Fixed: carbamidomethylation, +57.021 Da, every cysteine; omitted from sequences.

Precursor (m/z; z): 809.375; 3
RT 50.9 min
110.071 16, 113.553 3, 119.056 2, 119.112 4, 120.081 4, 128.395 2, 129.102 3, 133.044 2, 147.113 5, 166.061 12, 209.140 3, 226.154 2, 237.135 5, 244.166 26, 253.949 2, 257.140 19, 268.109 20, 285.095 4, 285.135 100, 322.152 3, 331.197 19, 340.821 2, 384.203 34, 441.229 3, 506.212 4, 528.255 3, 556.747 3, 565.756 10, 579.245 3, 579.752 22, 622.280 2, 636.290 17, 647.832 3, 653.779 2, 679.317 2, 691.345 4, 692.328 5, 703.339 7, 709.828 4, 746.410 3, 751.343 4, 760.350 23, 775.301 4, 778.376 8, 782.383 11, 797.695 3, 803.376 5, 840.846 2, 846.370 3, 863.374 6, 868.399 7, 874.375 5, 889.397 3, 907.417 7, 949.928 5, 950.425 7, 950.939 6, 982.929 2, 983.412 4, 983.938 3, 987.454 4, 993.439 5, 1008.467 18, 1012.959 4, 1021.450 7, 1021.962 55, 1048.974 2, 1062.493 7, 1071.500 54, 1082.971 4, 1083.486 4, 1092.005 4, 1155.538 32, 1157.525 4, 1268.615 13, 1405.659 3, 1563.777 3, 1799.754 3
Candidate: FHVGSYGDTGHLFTESCSISPK
Assignment confidence: 99%
Mods: only the fixed ones | Elemental formula: C107H156N28O35S | Monoisotopic mass: 2425.1009 Da | Intensity explained: 80% | Backbone bonds with an ion: 15 of 21 | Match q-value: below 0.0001 | From protein: Testis-expressed protein 264 homolog (Tex264, E9Q137)
Fragment ions:
110.071	immonium H
120.081	immonium F
129.102	y1-H2O
133.044	immonium C(cam)
147.113	y1
209.140	int(HV-CO)
226.154	y2-H2O
237.135	int(HV)
244.166	y2
257.140	a2
285.135	b2
331.197	y3
384.203	b3
441.229	b4
528.255	b5
579.752	b11++
636.290	b12++
691.345	y6
703.339	y12++
709.828	b13++
751.343	b14-H2O++
760.350	b14++
778.376	y7
782.383	y14++
803.376	precursor-H2O+++
863.374	b8
868.399	b16++
889.397	y8-H2O
907.417	y8
949.928	y17++
950.425	y17++ iso1
982.929	b18-H2O++
993.439	y18++
1008.467	y9
1012.959	y19-H2O++
1021.450	b10
1021.962	y19++
1062.493	y20-H2O++
1071.500	y20++
1082.971	b20-H2O++
1155.538	y10
1268.615	y11
1405.659	y12

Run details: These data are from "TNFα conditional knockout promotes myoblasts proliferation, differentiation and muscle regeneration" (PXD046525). Biological source: Mus musculus. Enzymatic digestion was performed using trypsin. These are HCD spectra acquired on Orbitrap Exploris 480.